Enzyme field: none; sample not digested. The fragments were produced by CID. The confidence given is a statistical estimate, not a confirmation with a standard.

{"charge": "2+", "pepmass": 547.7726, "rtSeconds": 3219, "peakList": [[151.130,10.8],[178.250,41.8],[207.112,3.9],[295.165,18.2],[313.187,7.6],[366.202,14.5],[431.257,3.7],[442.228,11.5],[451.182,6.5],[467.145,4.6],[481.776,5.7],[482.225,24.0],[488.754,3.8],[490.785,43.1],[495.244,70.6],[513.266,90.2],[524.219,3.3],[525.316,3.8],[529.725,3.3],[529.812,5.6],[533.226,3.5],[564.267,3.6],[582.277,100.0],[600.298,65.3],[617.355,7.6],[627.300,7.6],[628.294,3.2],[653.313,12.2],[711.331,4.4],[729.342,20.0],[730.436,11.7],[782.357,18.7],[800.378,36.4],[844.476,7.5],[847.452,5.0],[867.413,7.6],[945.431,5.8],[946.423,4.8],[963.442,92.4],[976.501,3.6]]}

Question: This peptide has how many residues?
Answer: The peptide is 10 residues long.

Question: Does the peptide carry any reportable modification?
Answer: None to report.

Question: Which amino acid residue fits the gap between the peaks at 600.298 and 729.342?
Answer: The residue mass of glutamate (E) is 129.043, which matches the gap of 129.044.

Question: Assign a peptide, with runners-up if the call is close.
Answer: ALQEASEAYL
ID confidence: 0.99

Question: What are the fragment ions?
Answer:
- y2, 295.165
- y3, 366.202
- y4, 495.244
- y5, 582.277
- y6, 653.313
- y7, 782.357
- b3, 313.187
- b4, 442.228
- b5, 513.266
- b6, 600.298
- b7, 729.342
- b8, 800.378
- b9, 963.442
- y5-H2O, 564.267
- b7-H2O, 711.331
- b9-H2O, 945.431
- b9-NH3, 946.423
- internal SEAY, 451.182

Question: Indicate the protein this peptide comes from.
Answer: Histone H3.3 (H3-3A, P84243), residues 92 to 101; it is shared, with other genes numbering 4.

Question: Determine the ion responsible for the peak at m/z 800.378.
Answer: m/z: 800.378 | Ion: b8 | Description: the first 8 residues (ALQEASEA), charge 1+